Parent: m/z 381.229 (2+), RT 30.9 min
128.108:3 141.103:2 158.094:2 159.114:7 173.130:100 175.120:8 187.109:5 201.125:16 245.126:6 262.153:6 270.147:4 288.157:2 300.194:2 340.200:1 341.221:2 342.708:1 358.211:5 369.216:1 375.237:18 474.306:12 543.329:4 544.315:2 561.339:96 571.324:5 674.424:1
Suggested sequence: SLSVSIR, tentative; else SISVSLR, tentative
Neutral mass: 760.443 Da
Fragment annotation under the best match: 175.120 (y1), 375.237 (y3), 474.306 (y4), 561.339 (y5), 674.424 (y6), 201.125 (b2), 288.157 (b3), 158.094 (y1-NH3), 358.211 (y3-NH3), 543.329 (y5-H2O), 544.315 (y5-NH3), 270.147 (b3-H2O), 369.216 (b4-H2O), 173.130 (a2), 159.114 (internal-SV-CO), 187.109 (internal-SV), 300.194 (internal-LSV)

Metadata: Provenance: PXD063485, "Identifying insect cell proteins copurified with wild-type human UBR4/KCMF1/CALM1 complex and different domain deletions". The sample derives from Trichoplusia ni. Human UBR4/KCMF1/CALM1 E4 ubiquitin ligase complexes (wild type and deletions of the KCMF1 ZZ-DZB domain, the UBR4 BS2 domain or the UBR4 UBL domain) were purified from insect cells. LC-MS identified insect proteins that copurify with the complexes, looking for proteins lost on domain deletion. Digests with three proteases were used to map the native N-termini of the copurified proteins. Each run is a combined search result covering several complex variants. Recorded for this sample: strain: High Five cells; material: purified recombinant human UBR4/KCMF1/CALM1 complex with copurified insect proteins; extract: HisTrap affinity and size-exclusion purification. Proteolysis was carried out with trypsin. Spectra from Orbitrap Exploris 480, fragmentation method HCD.